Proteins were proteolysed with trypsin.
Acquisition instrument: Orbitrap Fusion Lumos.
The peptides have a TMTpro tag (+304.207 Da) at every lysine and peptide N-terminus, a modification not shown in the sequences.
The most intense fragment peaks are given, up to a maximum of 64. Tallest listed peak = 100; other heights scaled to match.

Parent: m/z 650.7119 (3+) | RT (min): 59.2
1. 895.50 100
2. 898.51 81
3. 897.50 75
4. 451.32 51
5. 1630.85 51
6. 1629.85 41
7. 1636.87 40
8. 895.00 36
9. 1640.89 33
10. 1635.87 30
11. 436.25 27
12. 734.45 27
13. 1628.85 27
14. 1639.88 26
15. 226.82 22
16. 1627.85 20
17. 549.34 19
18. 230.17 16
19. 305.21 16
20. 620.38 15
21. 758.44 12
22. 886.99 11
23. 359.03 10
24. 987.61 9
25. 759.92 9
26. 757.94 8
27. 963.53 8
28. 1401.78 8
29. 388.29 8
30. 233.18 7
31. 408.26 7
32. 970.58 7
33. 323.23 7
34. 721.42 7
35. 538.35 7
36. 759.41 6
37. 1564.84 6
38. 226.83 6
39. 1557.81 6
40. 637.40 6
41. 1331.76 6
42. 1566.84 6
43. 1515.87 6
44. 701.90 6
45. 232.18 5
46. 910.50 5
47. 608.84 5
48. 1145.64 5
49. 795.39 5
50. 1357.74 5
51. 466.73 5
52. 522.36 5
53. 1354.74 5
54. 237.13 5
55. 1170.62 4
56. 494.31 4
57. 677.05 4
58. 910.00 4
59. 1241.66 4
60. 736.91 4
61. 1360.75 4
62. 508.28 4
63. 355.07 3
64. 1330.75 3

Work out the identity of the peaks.
451.32: y1 +K, 637.40: y2 +W, 734.45: y3 +P, 987.61: y5 +PR, 494.31: y5^2, 1330.75: y8 +TNQ, 1401.78: y9 +A, 757.94: y10^2 +I, 436.25: b1 +M, 549.34: b2 +I, 620.38: b3 +A, 721.42: b4 +T, 963.53: b6 +NQ, 608.84: b8^2 +PR, 970.58: y5-NH3, 408.26: a1, 305.21: cleaved tag, 758.44: y10^2 13C

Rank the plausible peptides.
1. MIATNQPRPWK (confidence 99%)

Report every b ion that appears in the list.
b1, b2, b3, b4, b6 and b8.